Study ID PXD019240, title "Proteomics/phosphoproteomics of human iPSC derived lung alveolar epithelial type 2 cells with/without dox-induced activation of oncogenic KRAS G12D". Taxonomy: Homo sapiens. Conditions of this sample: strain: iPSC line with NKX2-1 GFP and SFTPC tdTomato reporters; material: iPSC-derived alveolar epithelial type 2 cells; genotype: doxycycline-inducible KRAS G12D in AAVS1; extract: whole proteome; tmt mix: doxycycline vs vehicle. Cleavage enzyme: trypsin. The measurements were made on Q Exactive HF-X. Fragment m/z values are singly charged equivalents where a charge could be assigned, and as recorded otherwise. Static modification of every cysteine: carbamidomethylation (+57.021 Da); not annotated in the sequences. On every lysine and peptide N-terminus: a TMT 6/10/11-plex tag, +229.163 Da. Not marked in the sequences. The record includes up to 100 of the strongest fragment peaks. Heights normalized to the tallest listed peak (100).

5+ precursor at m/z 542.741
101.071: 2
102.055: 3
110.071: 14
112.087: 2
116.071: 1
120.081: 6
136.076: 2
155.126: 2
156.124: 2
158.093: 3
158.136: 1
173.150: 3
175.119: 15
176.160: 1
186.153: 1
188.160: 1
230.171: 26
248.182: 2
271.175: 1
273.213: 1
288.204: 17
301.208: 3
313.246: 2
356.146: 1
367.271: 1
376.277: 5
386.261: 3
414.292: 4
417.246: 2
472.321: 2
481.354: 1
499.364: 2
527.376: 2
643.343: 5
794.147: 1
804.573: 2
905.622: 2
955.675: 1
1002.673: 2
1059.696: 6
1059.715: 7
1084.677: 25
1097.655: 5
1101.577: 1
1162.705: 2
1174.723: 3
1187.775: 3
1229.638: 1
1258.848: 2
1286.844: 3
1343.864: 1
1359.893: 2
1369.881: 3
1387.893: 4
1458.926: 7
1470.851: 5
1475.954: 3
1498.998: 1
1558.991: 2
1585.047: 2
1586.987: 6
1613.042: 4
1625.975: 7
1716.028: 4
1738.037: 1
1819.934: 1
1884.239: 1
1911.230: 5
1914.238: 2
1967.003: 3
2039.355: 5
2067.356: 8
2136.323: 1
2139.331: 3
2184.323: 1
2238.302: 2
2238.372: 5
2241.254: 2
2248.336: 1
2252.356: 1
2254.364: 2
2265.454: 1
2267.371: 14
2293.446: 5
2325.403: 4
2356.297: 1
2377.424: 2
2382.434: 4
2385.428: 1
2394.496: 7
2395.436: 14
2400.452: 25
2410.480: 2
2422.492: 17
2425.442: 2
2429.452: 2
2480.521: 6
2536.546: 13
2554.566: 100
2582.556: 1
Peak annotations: {"230.17": "tag ion", "2422.49": "b14", "288.20": "y2", "175.12": "y1", "2067.36": "b11", "2394.50": "a14", "1625.98": "y10", "2293.45": "b13", "643.34": "y5", "2039.36": "a11", "1097.66": "y7", "1613.04": "b9", "414.29": "b2", "301.21": "b1", "102.06": "immonium E", "158.09": "y1-NH3", "527.38": "b3", "112.09": "immonium R-NH3", "1585.05": "a9", "417.25": "y3", "273.21": "a1", "271.18": "y2-NH3", "2265.45": "a13", "955.68": "b5", "1499.00": "b8"}
Proposed peptide: ALLAKEGKNPKPEELR (0.99)
Formula: C111[13C]16H217N27[15N]4O32; Share of listed intensity explained: 28%; Backbone bonds with an ion: 11 of 15; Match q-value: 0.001; Precursor neutral mass: 2708.669 Da; Order not fixed by the main ion series: A4-K5, G7-K8, P10-K11, P12-E13